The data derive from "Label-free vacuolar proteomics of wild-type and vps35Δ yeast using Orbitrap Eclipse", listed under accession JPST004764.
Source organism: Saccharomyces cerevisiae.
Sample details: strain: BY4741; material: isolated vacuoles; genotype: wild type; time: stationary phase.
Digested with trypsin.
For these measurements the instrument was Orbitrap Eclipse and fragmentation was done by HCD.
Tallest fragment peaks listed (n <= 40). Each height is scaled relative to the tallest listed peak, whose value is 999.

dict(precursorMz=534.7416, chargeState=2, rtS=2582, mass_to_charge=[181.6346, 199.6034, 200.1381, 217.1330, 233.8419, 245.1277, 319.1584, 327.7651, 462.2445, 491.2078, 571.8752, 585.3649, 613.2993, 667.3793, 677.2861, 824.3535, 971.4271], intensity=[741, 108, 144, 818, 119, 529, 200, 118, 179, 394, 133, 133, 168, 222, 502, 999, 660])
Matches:
#1 PFFWGDGDK (0.99)
PTMs: none
Calculated monoisotopic mass: 1067.4712 Da
Share of listed intensity explained: 67%
Bond coverage: 5 of 8
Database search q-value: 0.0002
Species: Saccharomyces cerevisiae
Labelled peaks:
824.3535 y(7)+
217.1330 a(2)+
971.4271 y(8)+
245.1277 b(2)+
677.2861 y(6)+
491.2078 y(5)+
319.1584 y(3)+